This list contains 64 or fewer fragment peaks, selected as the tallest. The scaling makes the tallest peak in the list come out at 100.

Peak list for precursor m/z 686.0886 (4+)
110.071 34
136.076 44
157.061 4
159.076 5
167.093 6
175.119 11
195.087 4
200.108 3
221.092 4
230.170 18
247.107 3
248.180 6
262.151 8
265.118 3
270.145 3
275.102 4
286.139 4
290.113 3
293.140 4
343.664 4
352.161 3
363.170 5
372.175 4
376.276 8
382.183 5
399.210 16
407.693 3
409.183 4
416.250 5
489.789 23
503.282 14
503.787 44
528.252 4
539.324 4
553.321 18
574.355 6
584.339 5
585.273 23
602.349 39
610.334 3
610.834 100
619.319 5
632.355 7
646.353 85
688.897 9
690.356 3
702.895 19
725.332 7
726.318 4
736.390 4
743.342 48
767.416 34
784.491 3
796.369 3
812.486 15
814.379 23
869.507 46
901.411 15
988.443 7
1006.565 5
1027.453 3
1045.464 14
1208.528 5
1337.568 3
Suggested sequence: [TMT6plex]-WSVPLGHVDAIEYGSSAGTGEHSR - confident
Formula: C117[13C]4H182N33[15N]O39; Calculated mass: 2740.3408 Da; Protein match: Rho guanine nucleotide exchange factor 10 (ARHGEF10, O15013); Protein positions: 698-721; Taxon: Homo sapiens; Residues the ladder does not order: P4-L5
Interpreted peaks: {"175.119": "y1", "262.151": "y2", "399.210": "y3", "200.108": "y3++", "528.252": "y4", "585.273": "y5", "293.140": "y5++", "343.664": "y6++", "743.342": "y7", "372.175": "y7++", "814.379": "y8", "407.693": "y8++", "901.411": "y9", "988.443": "y10", "1045.464": "y11", "1208.528": "y12", "1337.568": "y13", "416.250": "b1", "503.282": "b2", "602.349": "b3", "812.486": "b5", "869.507": "b6", "1006.565": "b7", "503.787": "b7++", "553.321": "b8++", "610.834": "b9++", "646.353": "b10++", "702.895": "b11++", "767.416": "b12++", "382.183": "y3-NH3", "725.332": "y7-H2O", "726.318": "y7-NH3", "363.170": "y7-H2O++", "796.369": "y8-H2O", "1027.453": "y11-H2O", "584.339": "b3-H2O", "574.355": "a3", "784.491": "a5", "159.076": "int SA", "167.093": "int GH-CO", "195.087": "int GH", "221.092": "int YG", "286.139": "int VDA", "352.161": "int HVD", "409.183": "int GHVD", "619.319": "int PLGHVD", "110.071": "Imm-H", "136.076": "Imm-Y", "230.170": "whole tag"}

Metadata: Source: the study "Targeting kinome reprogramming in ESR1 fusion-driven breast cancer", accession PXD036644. Organisms in this study: Homo sapiens and Mus musculus. The study profiles proteome, phosphoproteome and enriched kinome of estrogen receptor-positive breast cancer patient-derived xenograft tumors, including ESR1 fusion-driven models, to find kinase reprogramming that could be targeted. Tumors were compared in multiplexed TMT experiments with deep fractionation and by targeted kinobead assays. Conditions of this sample: material: patient-derived xenograft tumor; clinical group: ER-positive breast cancer; fraction: 04. Proteins were cut into peptides with trypsin. Instrument and fragmentation method: LTQ Orbitrap, HCD.